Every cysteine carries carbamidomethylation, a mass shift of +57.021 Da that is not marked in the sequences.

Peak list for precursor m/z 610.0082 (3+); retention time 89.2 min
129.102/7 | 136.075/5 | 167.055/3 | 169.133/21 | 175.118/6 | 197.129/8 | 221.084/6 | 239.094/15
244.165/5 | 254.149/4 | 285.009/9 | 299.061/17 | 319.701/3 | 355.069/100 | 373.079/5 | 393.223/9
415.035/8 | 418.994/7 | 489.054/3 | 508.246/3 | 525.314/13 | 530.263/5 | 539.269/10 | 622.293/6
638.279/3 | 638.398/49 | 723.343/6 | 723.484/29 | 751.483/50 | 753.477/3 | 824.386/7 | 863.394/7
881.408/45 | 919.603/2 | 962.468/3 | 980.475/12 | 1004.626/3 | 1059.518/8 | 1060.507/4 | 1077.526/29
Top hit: RPTLGIIPVGTTNDFAR, very strong, 99%
PTMs: none
Mass error: +1.4 ppm
Backbone bonds with an ion: 11 of 16
Species: Bacillus atrophaeus
Stretches of unproven order: R1-G5, F15-A16
Interpreted peaks: 169.133 internal PV-CO, 175.118 y1, 197.129 internal PV, 254.149 internal PVG, 319.701 b6(2+), 393.223 y3, 508.246 y4, 525.314 b5, 530.263 y10-H2O(2+), 539.269 y10(2+), 622.293 y5, 638.398 b6, 723.343 y6, 723.484 a7, 751.483 b7, 824.386 y7, 863.394 y8-H2O, 881.408 y8, 962.468 y9-H2O, 980.475 y9, 1004.626 b10, 1059.518 y10-H2O, 1060.507 y10-NH3, 1077.526 y10

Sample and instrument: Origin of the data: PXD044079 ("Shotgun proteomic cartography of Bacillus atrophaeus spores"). Sample organism: Bacillus atrophaeus ATCC 9372. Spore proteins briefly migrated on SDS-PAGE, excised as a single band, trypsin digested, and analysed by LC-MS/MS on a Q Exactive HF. Sample conditions: strain: ATCC 9372; material: spores; extract: SDS-PAGE single band, trypsin digest. Proteolysis: trypsin. Acquired on Q Exactive HF.